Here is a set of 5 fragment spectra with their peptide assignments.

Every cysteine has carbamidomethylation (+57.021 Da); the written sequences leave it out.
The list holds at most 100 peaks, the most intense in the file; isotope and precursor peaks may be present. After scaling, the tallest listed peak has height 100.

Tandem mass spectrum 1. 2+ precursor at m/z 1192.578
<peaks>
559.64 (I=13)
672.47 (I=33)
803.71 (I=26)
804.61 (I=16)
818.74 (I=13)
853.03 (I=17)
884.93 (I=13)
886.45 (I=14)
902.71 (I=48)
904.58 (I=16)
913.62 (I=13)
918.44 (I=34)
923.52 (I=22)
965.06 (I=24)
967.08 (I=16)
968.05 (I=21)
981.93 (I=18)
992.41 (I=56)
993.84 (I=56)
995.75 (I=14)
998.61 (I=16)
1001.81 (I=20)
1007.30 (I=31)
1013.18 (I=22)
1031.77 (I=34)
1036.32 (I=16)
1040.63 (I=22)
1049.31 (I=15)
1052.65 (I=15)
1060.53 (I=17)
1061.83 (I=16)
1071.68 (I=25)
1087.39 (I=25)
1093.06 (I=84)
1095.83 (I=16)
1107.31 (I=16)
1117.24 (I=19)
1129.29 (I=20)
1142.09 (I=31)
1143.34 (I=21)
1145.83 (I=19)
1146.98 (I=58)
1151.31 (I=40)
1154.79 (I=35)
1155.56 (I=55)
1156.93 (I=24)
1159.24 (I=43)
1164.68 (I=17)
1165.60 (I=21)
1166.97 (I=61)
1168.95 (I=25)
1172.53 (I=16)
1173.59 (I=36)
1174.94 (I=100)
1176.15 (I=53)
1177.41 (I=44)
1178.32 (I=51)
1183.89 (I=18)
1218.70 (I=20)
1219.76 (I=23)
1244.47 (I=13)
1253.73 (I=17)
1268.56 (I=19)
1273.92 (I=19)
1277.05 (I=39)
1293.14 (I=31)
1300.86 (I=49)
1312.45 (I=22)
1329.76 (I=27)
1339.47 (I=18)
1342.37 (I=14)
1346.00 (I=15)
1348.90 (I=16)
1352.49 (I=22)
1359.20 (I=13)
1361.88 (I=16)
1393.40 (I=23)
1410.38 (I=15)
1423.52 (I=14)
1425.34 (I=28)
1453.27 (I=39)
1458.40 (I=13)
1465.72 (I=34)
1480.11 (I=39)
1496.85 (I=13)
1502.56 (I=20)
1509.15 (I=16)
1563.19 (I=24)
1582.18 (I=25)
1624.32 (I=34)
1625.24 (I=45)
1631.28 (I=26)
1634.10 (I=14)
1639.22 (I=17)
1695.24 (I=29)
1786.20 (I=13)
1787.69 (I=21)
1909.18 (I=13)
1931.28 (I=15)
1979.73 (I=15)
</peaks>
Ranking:
1. VSTTTSLADM(ox)SSADVVIEAVSER 0.90
PTMs: oxidation on M10 | Matched intensity: 6% | Bond coverage: 6 of 22
Fragment annotation: 902.71 is y8, 1001.81 is y9, 1361.88 is y13, 904.58 is y17(2+), 998.61 is y19(2+), 1268.56 is b13, 1183.89 is prec-H2O(2+)

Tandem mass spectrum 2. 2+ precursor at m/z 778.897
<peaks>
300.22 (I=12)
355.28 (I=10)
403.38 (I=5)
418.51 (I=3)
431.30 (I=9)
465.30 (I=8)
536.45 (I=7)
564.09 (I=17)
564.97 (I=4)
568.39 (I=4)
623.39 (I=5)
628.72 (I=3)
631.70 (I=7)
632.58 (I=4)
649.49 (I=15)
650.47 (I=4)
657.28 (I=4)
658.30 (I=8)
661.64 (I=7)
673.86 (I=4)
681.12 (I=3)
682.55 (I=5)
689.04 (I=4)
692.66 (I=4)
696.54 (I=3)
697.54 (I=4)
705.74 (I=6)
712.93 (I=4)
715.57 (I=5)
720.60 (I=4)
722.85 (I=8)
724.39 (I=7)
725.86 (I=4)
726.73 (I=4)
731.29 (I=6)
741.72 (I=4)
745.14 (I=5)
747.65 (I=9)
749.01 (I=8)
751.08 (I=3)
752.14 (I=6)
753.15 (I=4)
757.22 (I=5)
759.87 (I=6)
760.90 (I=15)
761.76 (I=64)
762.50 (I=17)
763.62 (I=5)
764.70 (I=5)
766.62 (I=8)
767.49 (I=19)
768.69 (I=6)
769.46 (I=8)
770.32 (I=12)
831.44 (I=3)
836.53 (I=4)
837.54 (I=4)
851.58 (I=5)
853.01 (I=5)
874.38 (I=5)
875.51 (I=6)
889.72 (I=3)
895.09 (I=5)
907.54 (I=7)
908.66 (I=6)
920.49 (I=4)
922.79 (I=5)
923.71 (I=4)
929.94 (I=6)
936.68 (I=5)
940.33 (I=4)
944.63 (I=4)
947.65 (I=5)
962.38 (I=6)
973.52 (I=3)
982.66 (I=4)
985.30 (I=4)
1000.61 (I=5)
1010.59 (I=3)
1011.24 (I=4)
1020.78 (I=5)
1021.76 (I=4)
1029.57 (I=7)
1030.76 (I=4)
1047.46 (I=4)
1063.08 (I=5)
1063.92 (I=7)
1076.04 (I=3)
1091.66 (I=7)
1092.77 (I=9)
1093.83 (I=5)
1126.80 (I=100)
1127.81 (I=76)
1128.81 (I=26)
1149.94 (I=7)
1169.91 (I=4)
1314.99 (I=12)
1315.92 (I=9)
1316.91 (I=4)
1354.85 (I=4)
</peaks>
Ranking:
1. IEGMPTFVFM(ox)LAGK 0.90
PTMs: oxidation on M10 | Matched intensity: 34% | Bond coverage: 5 of 13
Fragment annotation: 682.55 is y6, 1029.57 is y9, 1126.80 is y10, 564.09 is y10(2+), 1314.99 is y12, 658.30 is y12(2+), 300.22 is b3, 431.30 is b4, 875.51 is b8, 403.38 is a4, 770.32 is prec-H2O(2+), 1030.76 is y9 M+1, 1127.81 is y10 M+1, 1315.92 is y12 M+1

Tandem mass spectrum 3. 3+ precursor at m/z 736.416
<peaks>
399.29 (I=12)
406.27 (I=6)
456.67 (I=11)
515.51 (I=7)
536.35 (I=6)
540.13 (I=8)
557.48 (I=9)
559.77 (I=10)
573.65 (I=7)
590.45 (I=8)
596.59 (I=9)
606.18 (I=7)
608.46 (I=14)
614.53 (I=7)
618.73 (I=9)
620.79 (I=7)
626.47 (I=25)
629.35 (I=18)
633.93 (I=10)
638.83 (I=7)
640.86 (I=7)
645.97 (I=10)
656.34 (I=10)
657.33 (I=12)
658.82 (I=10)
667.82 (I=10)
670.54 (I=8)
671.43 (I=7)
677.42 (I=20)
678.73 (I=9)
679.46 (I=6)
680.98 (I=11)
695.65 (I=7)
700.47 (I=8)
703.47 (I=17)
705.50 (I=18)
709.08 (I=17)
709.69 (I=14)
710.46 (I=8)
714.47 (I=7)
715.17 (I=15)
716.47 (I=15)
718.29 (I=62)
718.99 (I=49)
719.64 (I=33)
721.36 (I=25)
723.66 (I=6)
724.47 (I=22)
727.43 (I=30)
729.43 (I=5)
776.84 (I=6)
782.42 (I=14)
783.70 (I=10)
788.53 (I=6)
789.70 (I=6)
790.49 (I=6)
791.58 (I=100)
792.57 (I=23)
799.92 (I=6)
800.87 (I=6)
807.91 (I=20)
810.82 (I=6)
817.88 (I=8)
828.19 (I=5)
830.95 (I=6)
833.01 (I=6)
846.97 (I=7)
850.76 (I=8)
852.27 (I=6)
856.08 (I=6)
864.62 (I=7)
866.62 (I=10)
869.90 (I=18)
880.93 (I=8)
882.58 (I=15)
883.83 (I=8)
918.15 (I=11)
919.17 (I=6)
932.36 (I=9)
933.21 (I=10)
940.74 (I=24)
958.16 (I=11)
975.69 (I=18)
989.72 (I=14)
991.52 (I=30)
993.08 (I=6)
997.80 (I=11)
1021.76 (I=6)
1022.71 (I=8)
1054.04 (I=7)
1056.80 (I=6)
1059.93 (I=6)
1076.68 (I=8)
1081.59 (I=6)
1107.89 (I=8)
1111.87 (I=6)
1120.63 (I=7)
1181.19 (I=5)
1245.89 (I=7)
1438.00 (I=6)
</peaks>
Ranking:
1. IITAAGVSSGIDM(ox)ALYLAALLK 0.90
PTMs: oxidation on M13 | Matched intensity: 26% | Bond coverage: 11 of 21
Fragment annotation: 515.51 is y5, 791.58 is y7, 975.69 is y9, 869.90 is y17(2+), 940.74 is y19(2+), 991.52 is y20(2+), 399.29 is b4, 626.47 is b7, 709.08 is b15(2+), 790.49 is b16(2+), 846.97 is b17(2+), 882.58 is b18(2+), 918.15 is b19(2+), 782.42 is b9-H2O or y15-H2O(2+), 792.57 is y7 M+1

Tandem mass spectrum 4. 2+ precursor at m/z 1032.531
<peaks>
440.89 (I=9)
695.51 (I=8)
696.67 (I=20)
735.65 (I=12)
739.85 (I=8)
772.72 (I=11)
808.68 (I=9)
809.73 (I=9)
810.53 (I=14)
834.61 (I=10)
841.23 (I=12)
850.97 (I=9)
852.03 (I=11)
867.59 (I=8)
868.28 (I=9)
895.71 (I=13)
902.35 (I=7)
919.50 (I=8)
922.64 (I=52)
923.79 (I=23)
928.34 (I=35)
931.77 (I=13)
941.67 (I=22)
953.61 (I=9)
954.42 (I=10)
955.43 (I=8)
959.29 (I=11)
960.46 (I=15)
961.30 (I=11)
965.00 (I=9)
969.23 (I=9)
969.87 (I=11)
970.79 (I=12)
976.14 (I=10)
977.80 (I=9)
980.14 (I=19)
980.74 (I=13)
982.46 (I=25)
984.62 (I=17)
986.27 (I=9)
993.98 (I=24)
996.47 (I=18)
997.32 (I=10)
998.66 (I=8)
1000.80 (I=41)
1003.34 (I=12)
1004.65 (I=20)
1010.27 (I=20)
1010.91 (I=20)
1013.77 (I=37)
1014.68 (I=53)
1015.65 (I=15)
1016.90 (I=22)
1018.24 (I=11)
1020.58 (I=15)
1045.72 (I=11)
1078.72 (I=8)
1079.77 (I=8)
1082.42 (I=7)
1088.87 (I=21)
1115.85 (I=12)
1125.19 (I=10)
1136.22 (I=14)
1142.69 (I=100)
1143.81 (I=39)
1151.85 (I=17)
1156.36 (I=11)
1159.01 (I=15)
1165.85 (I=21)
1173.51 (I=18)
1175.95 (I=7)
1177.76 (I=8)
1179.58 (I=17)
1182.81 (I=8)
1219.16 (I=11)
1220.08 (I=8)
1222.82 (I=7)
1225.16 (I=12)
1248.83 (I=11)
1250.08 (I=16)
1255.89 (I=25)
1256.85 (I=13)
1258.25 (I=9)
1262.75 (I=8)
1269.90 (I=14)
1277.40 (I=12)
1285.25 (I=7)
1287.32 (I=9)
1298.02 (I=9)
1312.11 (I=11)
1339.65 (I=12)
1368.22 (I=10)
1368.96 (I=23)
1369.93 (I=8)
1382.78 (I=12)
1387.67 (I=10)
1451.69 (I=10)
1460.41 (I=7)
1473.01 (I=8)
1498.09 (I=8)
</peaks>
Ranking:
1. APIGVEEIIPDGTLSYFDK 0.90
PTMs: none | Matched intensity: 23% | Bond coverage: 6 of 18
Fragment annotation: 772.72 is y6, 1045.72 is y9, 1142.69 is y10, 1255.89 is y11, 1368.96 is y12, 1498.09 is y13, 696.67 is b7, 809.73 is b8, 922.64 is b9, 923.79 is b9 M+1, 1143.81 is y10 M+1, 1256.85 is y11 M+1, 1369.93 is y12 M+1

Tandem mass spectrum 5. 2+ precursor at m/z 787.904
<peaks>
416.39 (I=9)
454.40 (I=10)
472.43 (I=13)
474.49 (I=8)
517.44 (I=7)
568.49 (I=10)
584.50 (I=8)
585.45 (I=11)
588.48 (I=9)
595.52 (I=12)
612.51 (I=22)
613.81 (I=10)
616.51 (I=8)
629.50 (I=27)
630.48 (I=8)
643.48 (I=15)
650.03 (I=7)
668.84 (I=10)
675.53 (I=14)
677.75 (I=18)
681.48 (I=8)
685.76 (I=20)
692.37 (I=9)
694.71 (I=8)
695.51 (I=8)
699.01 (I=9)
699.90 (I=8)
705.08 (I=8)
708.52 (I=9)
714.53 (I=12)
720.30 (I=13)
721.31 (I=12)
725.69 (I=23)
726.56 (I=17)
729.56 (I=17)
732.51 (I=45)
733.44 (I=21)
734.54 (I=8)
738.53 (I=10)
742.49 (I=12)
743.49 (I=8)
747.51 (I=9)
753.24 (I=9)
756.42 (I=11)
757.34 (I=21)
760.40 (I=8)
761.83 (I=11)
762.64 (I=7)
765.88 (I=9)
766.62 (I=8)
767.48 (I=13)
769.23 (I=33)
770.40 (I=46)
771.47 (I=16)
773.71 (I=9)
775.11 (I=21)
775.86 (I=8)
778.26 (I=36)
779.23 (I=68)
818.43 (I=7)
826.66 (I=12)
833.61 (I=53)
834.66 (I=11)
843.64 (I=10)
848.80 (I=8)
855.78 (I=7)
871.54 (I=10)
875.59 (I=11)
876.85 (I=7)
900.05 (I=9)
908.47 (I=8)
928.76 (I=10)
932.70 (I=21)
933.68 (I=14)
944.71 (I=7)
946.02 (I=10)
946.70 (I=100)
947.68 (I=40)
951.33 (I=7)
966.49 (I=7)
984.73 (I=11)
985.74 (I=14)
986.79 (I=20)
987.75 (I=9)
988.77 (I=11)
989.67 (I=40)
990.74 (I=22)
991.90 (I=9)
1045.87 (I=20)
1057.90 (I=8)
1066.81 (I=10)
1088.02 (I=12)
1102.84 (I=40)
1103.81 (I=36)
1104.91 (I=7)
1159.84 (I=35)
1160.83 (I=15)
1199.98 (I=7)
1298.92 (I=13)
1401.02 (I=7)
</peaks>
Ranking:
1. MGNINVLTGSNGEIR 0.99
PTMs: none | Matched intensity: 35% | Bond coverage: 9 of 14
Fragment annotation: 474.49 is y4, 588.48 is y5, 675.53 is y6, 732.51 is y7, 833.61 is y8, 946.70 is y9, 1045.87 is y10, 1159.84 is y11, 416.39 is b4, 629.50 is b6, 742.49 is b7, 843.64 is b8, 1401.02 is b14, 612.51 is b6-NH3, 714.53 is y7-H2O or a7, 779.23 is prec-H2O(2+), 630.48 is b6 M+1, 733.44 is y7 M+1, 834.66 is y8 M+1, 947.68 is y9 M+1, 1160.83 is y11 M+1

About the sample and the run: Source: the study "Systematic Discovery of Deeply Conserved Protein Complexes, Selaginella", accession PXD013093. Sample origin: Selaginella moellendorffii. Proteins were cut into peptides with trypsin. Spectra from Orbitrap Fusion Lumos. Fragment masses are of low resolution, good to about 0.5 m/z.